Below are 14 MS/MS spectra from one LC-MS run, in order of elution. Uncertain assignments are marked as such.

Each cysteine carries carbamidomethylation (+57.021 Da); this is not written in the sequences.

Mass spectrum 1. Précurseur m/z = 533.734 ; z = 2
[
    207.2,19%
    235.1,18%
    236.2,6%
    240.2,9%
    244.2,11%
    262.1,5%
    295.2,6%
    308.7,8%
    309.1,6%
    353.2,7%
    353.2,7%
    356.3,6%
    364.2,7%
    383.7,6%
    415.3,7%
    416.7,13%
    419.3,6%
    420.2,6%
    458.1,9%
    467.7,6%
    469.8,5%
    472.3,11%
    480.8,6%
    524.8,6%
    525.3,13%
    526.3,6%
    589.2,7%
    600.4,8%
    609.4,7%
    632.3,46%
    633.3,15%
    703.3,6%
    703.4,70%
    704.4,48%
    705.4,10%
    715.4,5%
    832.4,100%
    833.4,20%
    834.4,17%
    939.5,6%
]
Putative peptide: AYEACGGNPK
Confidence: 0.99
Theoretical neutral mass: 1065.4549 Da | Share of listed intensity explained: 59% | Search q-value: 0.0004
Assigned peaks: 207.2 -> a2 | 235.1 -> b2 | 244.2 -> y2 | 364.2 -> b3 | 415.3 -> y4 | 416.7 -> y8++ | 472.3 -> y5 | 524.8 -> precursor-H2O++ | 632.3 -> y6 | 633.3 -> y6 13C | 703.4 -> y7 | 832.4 -> y8 | 833.4 -> y8 13C

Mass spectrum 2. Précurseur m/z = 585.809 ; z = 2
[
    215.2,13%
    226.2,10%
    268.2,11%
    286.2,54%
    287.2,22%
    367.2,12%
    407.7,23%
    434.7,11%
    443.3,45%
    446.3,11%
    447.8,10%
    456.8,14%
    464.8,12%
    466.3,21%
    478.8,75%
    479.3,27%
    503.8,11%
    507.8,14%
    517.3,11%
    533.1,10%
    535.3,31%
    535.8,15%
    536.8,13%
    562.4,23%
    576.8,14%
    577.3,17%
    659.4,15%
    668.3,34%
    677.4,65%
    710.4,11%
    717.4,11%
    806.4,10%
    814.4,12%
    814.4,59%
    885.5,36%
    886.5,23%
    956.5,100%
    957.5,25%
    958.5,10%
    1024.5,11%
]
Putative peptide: TIAAHDNTSLK
Confidence: 0.99
Theoretical neutral mass: 1169.6041 Da | Share of listed intensity explained: 69% | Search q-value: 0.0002
Assigned peaks: 215.2 -> b2 | 268.2 -> b3-H2O | 286.2 -> b3 | 407.7 -> y7++ | 443.3 -> y8++ | 466.3 -> a5 | 478.8 -> y9++ | 535.3 -> y10++ | 562.4 -> y5 | 576.8 -> precursor-H2O++ | 659.4 -> y6-H2O | 677.4 -> y6 | 806.4 -> b8-H2O | 814.4 -> y7 | 885.5 -> y8 | 886.5 -> y8 13C | 956.5 -> y9 | 957.5 -> y9 13C | 1024.5 -> b10

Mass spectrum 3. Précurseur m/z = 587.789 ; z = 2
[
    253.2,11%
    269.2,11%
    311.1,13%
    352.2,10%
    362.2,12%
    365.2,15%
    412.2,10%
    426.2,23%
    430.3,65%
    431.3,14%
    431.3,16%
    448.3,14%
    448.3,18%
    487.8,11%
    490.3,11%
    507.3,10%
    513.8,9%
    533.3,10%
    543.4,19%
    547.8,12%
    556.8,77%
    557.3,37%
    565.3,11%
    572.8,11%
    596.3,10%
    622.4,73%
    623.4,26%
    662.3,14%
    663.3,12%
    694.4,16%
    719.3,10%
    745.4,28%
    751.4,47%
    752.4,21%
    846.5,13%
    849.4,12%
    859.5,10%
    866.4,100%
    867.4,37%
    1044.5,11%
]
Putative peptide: LSDNSDIPSAR
Confidence: 0.90
Theoretical neutral mass: 1173.5626 Da | Share of listed intensity explained: 17% | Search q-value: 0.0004
Assigned peaks: 412.2 -> b4-H2O or y4-H2O | 430.3 -> y4 or b4 | 487.8 -> y9++ | 543.4 -> y5 | 745.4 -> y7 | 859.5 -> y8 | 1044.5 -> y10-NH3

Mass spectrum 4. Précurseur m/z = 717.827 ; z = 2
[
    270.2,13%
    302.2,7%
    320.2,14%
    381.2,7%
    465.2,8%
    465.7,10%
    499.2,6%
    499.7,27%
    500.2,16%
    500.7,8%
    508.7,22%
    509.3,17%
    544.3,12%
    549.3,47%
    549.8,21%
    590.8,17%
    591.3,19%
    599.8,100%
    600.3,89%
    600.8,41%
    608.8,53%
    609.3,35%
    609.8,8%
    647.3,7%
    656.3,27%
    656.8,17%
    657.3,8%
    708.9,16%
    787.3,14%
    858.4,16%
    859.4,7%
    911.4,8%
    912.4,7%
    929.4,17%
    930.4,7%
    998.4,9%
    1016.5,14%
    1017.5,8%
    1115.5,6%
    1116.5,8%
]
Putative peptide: QDHYGGEAASVTLS
Confidence: 0.99
Theoretical neutral mass: 1433.6423 Da | Share of listed intensity explained: 49% | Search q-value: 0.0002
Assigned peaks: 302.2 -> y3-H2O | 320.2 -> y3 | 381.2 -> b3 | 465.2 -> b9++ | 508.7 -> b10++ | 544.3 -> b4 | 549.3 -> b11-H2O++ | 599.8 -> b12-H2O++ | 608.8 -> b12++ | 708.9 -> precursor-H2O++ | 787.3 -> b7 | 858.4 -> b8 | 859.4 -> b8 13C | 911.4 -> b9-H2O | 929.4 -> b9 | 930.4 -> b9 13C | 998.4 -> b10-H2O | 1016.5 -> b10 | 1017.5 -> b10 13C | 1115.5 -> b11

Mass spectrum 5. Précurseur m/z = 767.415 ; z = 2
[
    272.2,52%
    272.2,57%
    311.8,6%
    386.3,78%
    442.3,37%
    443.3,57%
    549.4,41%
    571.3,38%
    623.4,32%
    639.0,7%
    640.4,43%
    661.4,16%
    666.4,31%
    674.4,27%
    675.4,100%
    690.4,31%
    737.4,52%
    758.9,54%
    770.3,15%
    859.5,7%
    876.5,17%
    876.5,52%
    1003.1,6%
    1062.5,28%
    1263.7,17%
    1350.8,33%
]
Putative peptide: no reliable match

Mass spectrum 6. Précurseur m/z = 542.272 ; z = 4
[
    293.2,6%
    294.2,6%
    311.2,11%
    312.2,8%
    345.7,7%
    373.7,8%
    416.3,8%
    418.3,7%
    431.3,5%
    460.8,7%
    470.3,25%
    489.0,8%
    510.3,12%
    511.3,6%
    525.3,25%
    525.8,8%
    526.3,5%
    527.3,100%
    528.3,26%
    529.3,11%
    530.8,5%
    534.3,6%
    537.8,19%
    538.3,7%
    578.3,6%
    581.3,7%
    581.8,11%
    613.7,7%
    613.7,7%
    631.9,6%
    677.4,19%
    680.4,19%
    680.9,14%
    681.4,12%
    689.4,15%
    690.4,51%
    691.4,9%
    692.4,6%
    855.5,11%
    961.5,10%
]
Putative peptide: AVVIDDPPLRQTPEPFDEQ
Confidence: 0.60
Assigned peaks: 460.8 -> b9++ | 470.3 -> a5 | 537.8 -> precursor-H2O++++ | 538.3 -> y4 | 680.4 -> y11++

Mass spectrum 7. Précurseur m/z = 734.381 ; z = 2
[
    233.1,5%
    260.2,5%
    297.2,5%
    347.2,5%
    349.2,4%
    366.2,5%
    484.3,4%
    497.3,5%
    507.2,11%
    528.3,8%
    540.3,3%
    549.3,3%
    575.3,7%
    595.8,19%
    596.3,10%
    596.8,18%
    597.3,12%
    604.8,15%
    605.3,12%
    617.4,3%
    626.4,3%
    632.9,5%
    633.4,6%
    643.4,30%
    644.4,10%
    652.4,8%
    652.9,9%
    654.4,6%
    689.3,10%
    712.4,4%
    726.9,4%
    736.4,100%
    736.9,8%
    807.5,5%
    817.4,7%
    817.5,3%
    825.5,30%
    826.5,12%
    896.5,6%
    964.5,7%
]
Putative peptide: LYHNPSLPAQSIQ
Confidence: 0.99
Theoretical neutral mass: 1466.7518 Da | Share of listed intensity explained: 34% | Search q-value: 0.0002
Assigned peaks: 260.2 -> y2 | 347.2 -> y3 | 528.3 -> b4 | 596.3 -> y11++ | 597.3 -> a5 | 604.8 -> b11++ | 626.4 -> y6-NH3 | 643.4 -> y6 | 644.4 -> y6 13C | 712.4 -> b6 | 807.5 -> b7-H2O | 825.5 -> b7 | 826.5 -> b7 13C

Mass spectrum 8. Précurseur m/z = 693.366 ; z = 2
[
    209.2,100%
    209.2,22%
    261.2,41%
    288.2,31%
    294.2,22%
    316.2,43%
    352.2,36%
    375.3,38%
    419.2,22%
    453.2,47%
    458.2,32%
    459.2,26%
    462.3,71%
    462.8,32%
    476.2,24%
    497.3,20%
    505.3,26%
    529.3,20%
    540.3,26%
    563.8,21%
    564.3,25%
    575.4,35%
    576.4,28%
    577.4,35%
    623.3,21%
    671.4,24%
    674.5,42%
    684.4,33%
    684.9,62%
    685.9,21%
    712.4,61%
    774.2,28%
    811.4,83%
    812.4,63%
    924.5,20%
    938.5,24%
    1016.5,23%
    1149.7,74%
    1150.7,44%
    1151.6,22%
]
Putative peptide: HVDTSTAVLSDLK
Confidence: 0.99
Theoretical neutral mass: 1384.7198 Da | Share of listed intensity explained: 55% | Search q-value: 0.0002
Assigned peaks: 209.2 -> a2 | 352.2 -> b3 | 375.3 -> y3 | 453.2 -> b4 | 462.3 -> y4 | 462.8 -> b9++ | 540.3 -> b5 | 563.8 -> b11++ | 575.4 -> y5 | 623.3 -> b6-H2O | 674.5 -> y6 | 684.4 -> precursor-H2O++ | 712.4 -> b7 | 811.4 -> b8 | 924.5 -> b9 | 1016.5 -> y10-H2O | 1149.7 -> y11 | 1150.7 -> y11 13C

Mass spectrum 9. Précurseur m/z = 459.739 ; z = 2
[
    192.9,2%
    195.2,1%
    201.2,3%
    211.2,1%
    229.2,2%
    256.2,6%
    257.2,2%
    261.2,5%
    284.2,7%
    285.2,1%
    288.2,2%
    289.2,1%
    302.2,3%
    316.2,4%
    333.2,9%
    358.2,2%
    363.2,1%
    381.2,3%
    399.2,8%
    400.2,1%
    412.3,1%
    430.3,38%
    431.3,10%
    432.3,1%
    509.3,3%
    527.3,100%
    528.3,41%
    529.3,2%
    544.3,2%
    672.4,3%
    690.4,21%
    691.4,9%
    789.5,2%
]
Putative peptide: EVYPPWK
Confidence: 0.99
Theoretical neutral mass: 917.4647 Da | Share of listed intensity explained: 81% | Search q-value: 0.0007
Assigned peaks: 201.2 -> a2 | 316.2 -> y2-NH3 | 333.2 -> y2 | 430.3 -> y3 | 431.3 -> y3 13C | 509.3 -> y4-H2O | 527.3 -> y4 | 528.3 -> y4 13C | 672.4 -> y5-H2O | 690.4 -> y5 | 691.4 -> y5 13C

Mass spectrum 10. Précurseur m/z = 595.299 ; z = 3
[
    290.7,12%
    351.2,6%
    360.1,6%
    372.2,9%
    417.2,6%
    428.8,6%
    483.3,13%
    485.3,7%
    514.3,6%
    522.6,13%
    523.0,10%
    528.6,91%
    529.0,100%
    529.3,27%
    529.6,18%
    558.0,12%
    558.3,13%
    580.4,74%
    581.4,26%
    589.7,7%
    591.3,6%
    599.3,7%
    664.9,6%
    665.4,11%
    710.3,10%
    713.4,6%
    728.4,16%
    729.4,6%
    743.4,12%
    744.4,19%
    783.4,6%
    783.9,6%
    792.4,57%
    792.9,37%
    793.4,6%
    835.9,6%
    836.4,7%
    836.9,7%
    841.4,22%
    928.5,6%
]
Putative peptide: LSPGTIDDELYPHQAK
Confidence: 0.99
Theoretical neutral mass: 1782.8788 Da | Share of listed intensity explained: 48% | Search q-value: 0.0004
Assigned peaks: 290.7 -> y5++ | 372.2 -> y6++ | 428.8 -> y7++ | 483.3 -> y4 | 529.0 -> y14+++ | 558.0 -> y15+++ | 580.4 -> y5 | 581.4 -> y5 13C | 599.3 -> y10-H2O++ | 664.9 -> y11++ | 743.4 -> y6 | 792.4 -> y14++ | 835.9 -> y15++ | 928.5 -> b9

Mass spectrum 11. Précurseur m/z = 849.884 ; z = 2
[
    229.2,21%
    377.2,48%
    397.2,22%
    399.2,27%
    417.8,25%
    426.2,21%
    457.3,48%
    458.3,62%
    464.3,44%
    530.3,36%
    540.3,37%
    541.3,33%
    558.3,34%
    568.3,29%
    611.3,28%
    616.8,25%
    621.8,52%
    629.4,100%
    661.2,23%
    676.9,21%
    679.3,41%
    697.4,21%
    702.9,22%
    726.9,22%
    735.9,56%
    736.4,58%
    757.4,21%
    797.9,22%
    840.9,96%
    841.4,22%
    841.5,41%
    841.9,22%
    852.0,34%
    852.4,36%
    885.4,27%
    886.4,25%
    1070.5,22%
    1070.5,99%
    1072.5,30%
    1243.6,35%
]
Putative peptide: DILDTAGQEEYSAMR
Confidence: 0.99
Theoretical neutral mass: 1697.7567 Da | Share of listed intensity explained: 55% | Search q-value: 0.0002
Assigned peaks: 229.2 -> b2 | 377.2 -> y3 | 457.3 -> b4 | 464.3 -> y4 | 530.3 -> a5 | 540.3 -> b5-H2O | 558.3 -> b5 | 611.3 -> b6-H2O | 621.8 -> y11++ | 629.4 -> b6 | 679.3 -> y12++ | 726.9 -> y13-H2O++ | 735.9 -> y13++ | 840.9 -> precursor-H2O++ | 885.4 -> y7 | 1070.5 -> y9 | 1072.5 -> b10

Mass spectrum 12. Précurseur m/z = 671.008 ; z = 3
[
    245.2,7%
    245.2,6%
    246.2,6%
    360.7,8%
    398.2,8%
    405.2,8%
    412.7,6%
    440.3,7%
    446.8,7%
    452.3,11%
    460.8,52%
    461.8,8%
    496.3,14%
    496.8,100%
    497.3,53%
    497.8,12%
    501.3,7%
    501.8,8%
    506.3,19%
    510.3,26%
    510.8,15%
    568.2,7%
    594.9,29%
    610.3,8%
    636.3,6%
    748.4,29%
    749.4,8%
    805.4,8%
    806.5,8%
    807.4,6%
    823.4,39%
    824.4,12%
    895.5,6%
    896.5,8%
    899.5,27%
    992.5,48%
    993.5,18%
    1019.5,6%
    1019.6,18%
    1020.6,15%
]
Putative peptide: NVGQSHSIPVPFLETEEK
Confidence: 0.99
Theoretical neutral mass: 2010.0058 Da | Share of listed intensity explained: 66% | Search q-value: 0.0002
Assigned peaks: 405.2 -> y3 | 460.8 -> b9++ | 496.8 -> y8++ | 501.3 -> b10-H2O++ | 506.3 -> y4 | 510.3 -> b10++ | 594.9 -> y10++ | 748.4 -> y6 | 749.4 -> y6 13C | 805.4 -> b8-H2O | 806.5 -> b8-NH3 | 823.4 -> b8 | 824.4 -> b8 13C | 895.5 -> y7 | 899.5 -> y16++ | 992.5 -> y8 | 993.5 -> y8 13C | 1019.6 -> b10

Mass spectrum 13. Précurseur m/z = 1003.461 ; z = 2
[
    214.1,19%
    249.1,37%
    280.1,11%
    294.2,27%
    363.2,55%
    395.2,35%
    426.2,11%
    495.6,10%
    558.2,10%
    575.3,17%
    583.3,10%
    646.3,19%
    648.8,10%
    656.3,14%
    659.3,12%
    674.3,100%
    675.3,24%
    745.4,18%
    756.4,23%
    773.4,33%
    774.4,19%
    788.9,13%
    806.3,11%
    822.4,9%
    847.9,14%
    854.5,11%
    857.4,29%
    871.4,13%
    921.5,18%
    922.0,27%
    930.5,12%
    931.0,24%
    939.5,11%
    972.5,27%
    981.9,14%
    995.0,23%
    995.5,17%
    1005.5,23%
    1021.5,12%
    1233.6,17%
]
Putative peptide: TM[Oxidation]NPDVVGDIESHSITFQ
Confidence: 0.90
Theoretical neutral mass: 2004.9099 Da | Share of listed intensity explained: 56% | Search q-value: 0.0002
Assigned peaks: 249.1 -> b2 | 294.2 -> y2 | 363.2 -> b3 | 395.2 -> y3 | 558.2 -> b5-NH3 | 575.3 -> b5 | 646.3 -> a6 | 656.3 -> b6-H2O | 674.3 -> b6 | 675.3 -> b6 13C | 745.4 -> a7 | 756.4 -> b7-NH3 | 773.4 -> b7 | 774.4 -> b7 13C | 822.4 -> y15++ | 930.5 -> y8-H2O or b17++ | 1233.6 -> y11

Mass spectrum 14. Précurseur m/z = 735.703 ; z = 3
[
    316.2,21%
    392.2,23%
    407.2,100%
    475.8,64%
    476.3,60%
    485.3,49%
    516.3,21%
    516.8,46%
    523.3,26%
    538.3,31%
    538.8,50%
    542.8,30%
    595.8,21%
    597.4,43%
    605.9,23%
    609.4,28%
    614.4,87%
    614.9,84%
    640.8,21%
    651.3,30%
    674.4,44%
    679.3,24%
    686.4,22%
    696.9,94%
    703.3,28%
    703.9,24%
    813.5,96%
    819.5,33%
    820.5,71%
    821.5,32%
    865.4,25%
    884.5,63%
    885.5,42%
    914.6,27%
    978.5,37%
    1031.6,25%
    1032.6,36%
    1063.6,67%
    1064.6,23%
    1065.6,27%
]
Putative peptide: GESYAGHYIPVFASEILSHK
Confidence: 0.90
Theoretical neutral mass: 2204.0902 Da | Share of listed intensity explained: 35% | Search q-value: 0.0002
Assigned peaks: 516.3 -> y9++ | 538.3 -> b10++ | 597.4 -> y5 | 614.4 -> y11++ | 696.9 -> b13++ | 813.5 -> y7 | 865.4 -> b8 | 884.5 -> y8 | 885.5 -> y8 13C | 978.5 -> b9 | 1031.6 -> y9 | 1065.6 -> y19-H2O++

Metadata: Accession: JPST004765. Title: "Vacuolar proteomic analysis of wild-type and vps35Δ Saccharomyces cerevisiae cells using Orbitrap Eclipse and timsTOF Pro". Species of origin: Saccharomyces cerevisiae. Experimental condition: strain: BY4741; material: isolated vacuoles; genotype: wild type; time: stationary phase. Digestion of the proteins employed trypsin. The fragment scans are low resolution (about ±0.5 m/z).